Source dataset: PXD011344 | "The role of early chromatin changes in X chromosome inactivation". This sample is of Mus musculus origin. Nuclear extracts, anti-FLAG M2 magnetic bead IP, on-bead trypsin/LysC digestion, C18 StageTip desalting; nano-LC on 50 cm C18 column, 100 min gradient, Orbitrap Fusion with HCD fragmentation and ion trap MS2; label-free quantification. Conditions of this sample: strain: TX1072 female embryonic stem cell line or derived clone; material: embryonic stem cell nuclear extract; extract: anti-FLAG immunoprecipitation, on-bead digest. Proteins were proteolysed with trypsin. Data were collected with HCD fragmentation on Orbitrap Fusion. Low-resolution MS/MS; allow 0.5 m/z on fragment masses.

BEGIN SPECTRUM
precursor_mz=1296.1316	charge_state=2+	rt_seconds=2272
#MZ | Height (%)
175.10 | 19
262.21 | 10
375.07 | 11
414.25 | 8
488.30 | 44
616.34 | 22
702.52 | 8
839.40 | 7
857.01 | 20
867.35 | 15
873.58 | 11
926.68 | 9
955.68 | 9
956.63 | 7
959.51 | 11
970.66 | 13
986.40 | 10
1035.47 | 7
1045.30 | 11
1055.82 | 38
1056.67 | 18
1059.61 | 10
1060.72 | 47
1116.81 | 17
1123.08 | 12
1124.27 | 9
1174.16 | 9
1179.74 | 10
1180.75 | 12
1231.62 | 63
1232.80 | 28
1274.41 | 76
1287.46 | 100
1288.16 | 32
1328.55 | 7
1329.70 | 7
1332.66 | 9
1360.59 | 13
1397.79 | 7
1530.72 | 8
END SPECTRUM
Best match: TIQESSNLNEEDTGVTNRDLISR
Confidence: good
Molecular formula: C104H175N33O44; Theoretical neutral mass: 2590.2471 Da; Cleavages seen: 6 of 22; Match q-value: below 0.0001; Precursor neutral mass: 2590.249 Da
Labelled peaks:
y1: 175.10
y2: 262.21
y3: 375.07
y4: 488.30
y11++: 616.34
y7 or b8: 873.58
a9: 959.51
b9-NH3: 970.66
y19++: 1060.72
y11: 1231.62
y11 isotope: 1232.80
precursor-H2O++: 1287.46
y12-H2O: 1328.55
y12-NH3: 1329.70
a12: 1332.66
b12: 1360.59